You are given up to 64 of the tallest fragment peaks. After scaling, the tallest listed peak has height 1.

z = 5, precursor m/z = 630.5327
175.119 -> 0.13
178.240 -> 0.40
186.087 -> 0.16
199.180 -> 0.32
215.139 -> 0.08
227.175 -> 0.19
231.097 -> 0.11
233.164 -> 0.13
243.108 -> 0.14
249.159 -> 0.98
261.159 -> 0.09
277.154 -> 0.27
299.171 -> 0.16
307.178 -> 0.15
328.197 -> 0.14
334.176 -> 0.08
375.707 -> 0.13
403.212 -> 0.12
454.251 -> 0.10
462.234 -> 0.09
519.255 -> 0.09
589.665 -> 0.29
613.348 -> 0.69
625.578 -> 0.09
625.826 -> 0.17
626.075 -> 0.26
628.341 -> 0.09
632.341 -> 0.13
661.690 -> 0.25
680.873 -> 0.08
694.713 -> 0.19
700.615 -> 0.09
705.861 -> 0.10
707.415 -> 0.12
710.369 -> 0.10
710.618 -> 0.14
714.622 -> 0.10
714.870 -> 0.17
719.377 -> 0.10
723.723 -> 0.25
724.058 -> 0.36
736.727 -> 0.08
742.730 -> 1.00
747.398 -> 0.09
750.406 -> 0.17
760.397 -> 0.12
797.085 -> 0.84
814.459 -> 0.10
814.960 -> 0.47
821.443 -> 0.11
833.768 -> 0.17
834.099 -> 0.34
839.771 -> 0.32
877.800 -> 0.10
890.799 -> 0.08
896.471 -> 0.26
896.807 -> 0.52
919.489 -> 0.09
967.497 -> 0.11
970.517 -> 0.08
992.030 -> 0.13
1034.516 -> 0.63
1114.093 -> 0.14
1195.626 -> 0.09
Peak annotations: y1 175.119 | int(GQ) 186.087 | int(LL-CO) 199.180 | int(LL) 227.175 | int(GQG) 243.108 | a2 249.159 | b2 277.154 | int(LGQ) 299.171 | y5++ 307.178 | b3 334.176 | y6++ 375.707 | y3 403.212 | y12+++ 454.251 | b4 462.234 | b5 519.255 | y15+++ 589.665 | y5 613.348 | b6 632.341 | y17+++ 661.690 | y12++ 680.873 | y18+++ 694.713 | y19+++ 723.723 | y19+++ isotope 724.058 | y20+++ 742.730 | y6 750.406 | b7 760.397 | y21+++ 797.085 | y7 821.443 | y22+++ 839.771 | y24+++ 896.471 | y24+++ isotope 896.807 | y17++ 992.030
Match: YLGQGLQYGSVTDLRHPTDLLAHPLPMR
Confidence: 99%
Modified residues: none
Elemental formula: C141H222N40O40S
Mass error: -0.5 ppm
Intensity explained: 64%
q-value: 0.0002
Protein match: Protein bassoon (BSN, Q9UPA5)
Position in protein: 2032-2059
Measured neutral mass: 3147.627 Da

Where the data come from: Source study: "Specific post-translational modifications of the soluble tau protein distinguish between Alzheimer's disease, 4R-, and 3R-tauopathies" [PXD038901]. The sample analysed here came from Homo sapiens. Recorded for this sample: material: post mortem brain cortex. Proteins were cut into peptides with trypsin. Instrument: Orbitrap Fusion Lumos; fragmentation: HCD.